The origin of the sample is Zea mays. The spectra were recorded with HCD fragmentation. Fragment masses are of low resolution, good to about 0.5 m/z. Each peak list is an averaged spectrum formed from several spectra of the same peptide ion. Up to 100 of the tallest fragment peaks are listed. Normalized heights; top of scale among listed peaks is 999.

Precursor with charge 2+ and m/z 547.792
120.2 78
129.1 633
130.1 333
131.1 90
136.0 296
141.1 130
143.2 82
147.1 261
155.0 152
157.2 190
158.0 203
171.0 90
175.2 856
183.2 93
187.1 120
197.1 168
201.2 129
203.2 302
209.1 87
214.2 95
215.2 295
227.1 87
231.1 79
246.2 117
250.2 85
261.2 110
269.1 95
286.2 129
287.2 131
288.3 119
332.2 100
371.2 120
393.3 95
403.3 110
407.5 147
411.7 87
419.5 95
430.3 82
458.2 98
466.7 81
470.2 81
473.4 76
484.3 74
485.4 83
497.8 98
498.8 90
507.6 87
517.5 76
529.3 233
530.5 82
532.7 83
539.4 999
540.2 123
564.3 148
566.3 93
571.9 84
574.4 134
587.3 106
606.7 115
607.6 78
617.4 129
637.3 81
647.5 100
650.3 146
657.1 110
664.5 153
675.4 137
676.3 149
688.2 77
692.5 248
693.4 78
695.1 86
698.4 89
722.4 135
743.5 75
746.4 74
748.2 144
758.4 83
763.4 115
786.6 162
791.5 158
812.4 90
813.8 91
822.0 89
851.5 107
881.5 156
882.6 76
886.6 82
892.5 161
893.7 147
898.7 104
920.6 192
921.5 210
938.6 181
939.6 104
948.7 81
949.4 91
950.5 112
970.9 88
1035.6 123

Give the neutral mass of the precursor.
First m/z − 1.00728, then × 2: 1093.569 Da.

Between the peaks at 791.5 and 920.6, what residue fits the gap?
The gap is 129.1, which matches glutamate (E), residue mass 129.0.

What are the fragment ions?
175.2 y1; 403.3 y3; 566.3 y4; 637.3 y5; 881.5 y7; 938.6 y8; 214.2 b2; 529.3 b5; 692.5 b6; 791.5 b7; 920.6 b8; 157.2 y1-H2O; 287.2 y2-NH3; 921.5 y8-NH3; 197.1 b2-NH3; 675.4 b6-NH3; 129.1 a1; 136.0 immonium Y; 530.5 b5 isotope; 693.4 b6 isotope; 882.6 y7 isotope; 939.6 y8 isotope

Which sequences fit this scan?
RGMLAYVER - 0.99

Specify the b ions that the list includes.
b2, b5, b6, b7 and b8.

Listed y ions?
y1, y3, y4, y5, y7 and y8.